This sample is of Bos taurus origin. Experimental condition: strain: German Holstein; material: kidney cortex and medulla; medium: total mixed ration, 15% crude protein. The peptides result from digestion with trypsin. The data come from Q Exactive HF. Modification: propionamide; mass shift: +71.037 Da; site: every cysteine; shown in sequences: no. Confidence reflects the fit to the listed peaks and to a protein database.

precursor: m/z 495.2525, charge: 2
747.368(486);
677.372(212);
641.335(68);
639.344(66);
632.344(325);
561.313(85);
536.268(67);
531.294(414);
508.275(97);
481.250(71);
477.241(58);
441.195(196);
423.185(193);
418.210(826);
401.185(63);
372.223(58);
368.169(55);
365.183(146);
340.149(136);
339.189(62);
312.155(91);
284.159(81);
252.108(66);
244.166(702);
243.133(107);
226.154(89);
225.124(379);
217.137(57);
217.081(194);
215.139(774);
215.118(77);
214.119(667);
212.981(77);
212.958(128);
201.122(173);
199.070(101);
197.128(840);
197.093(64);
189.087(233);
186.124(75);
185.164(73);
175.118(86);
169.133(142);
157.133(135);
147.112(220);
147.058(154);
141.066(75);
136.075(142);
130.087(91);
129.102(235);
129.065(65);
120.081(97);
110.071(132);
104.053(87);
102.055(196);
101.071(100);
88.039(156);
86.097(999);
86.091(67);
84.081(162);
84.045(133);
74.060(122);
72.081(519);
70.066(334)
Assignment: ELDTICPK, 0.99
Explained intensity: 59%; Cleavages seen: 6 of 7; Protein match: Glutaredoxin-3 (GLRX3, Q58DA7); Residues: 223-230
Ion assignments:
m/z 70.07: imm. P
m/z 74.06: imm. T
m/z 84.05: imm. E-H2O
m/z 84.08: imm. K-NH3
m/z 86.10: imm. L/I
m/z 88.04: imm. D
m/z 102.06: a1
m/z 129.10: y1-H2O
m/z 130.09: y1-NH3
m/z 147.11: y1
m/z 189.09: int(DT-CO)
m/z 199.07: int(DT-H2O)
m/z 215.14: a2
m/z 217.08: int(DT)
m/z 225.12: b2-H2O
m/z 226.15: y2-H2O
m/z 243.13: b2
m/z 244.17: y2
m/z 340.15: b3-H2O
m/z 365.18: y6-H2O^2
m/z 401.19: y3-NH3
m/z 418.21: y3
m/z 441.20: b4-H2O
m/z 531.29: y4
m/z 632.34: y5
m/z 747.37: y6